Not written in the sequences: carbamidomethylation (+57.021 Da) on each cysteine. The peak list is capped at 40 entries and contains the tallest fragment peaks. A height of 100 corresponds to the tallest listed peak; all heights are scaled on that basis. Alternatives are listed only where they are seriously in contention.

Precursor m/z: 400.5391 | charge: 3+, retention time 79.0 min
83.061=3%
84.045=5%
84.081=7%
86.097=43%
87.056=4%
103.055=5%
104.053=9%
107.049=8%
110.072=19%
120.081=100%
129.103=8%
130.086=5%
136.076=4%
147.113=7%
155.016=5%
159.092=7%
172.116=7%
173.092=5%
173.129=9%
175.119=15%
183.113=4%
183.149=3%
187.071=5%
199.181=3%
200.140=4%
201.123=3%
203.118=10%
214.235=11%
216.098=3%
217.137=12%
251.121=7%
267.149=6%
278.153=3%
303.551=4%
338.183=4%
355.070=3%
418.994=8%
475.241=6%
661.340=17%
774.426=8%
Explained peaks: 86.10 = L/I immonium, 104.05 = M immonium, 110.07 = H immonium, 120.08 = F immonium, 136.08 = Y immonium, 173.13 = internal-IS-CO, 175.12 = y1, 183.11 = internal-IS-H2O, 201.12 = internal-IS, 267.15 = a2, 338.18 = y2, 475.24 = y3, 661.34 = y5, 774.43 = y6
Leading candidate: FFMISVHYR
Confidence: 98%
Modified residues: none
Calculated mass: 1198.5957 Da
Precursor mass error: -0.2 ppm
Intensity explained: 61%
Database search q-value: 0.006
Precursor neutral mass: 1198.595 Da
Order not fixed by the main ion series: F1-M3, S5-V6

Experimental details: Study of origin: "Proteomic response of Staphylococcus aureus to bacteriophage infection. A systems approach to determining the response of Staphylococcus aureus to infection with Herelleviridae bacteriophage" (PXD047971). The sample was taken from Staphylococcus aureus. Cells were lysed with lysostaphin and deoxycholate, reduced with TCEP, alkylated with chloroacetamide, precipitated with chloroform-methanol, digested with trypsin and desalted on C18. Analysis was by nanoLC reversed-phase C18 on a Q Exactive HF-X with nano-ESI. Experimental condition: strain: SA191REV (sequence type 239); material: cells; medium: LB. Protease for the digest: trypsin.